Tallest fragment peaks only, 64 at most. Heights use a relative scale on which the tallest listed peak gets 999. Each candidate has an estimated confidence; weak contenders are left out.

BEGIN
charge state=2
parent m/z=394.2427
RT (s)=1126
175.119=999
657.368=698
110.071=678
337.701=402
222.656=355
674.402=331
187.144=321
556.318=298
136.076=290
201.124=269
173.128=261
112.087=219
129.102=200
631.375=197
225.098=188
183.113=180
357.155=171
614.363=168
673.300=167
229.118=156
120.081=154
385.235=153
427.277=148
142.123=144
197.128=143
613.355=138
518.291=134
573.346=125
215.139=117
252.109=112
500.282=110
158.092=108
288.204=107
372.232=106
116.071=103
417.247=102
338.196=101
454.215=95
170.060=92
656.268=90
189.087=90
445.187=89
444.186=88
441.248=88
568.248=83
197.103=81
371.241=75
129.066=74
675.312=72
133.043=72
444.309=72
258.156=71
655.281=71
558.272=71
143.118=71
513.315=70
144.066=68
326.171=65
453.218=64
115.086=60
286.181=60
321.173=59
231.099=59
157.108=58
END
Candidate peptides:
  LRTAAQK, probability 50%
  TLAAQKR, probability 15%
Another sequence also explains some of the peaks.
Neutral mass: 786.471 Da
Fragment annotation, taking the likeliest candidate: 112.087 (imm R-NH3) | 129.102 (y1-H2O) | 337.701 (y6++) | 371.241 (b3) | 385.235 (precursor-H2O++) | 417.247 (y4) | 500.282 (y5-H2O) | 513.315 (b5) | 518.291 (y5) | 657.368 (y6-NH3) | 674.402 (y6)

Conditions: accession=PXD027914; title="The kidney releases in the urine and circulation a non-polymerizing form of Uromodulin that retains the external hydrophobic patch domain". The sample under study is from Homo sapiens. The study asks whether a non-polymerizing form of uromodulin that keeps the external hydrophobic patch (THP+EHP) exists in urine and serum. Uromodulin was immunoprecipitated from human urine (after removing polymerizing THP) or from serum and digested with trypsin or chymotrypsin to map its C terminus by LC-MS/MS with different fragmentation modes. Sample conditions: material: urine; method: Orbitrap Exploris 480, FAIMS 3 compensation voltages, 180 min gradient. Proteolysis was carried out with trypsin. For these spectra the fragmentation method was HCD.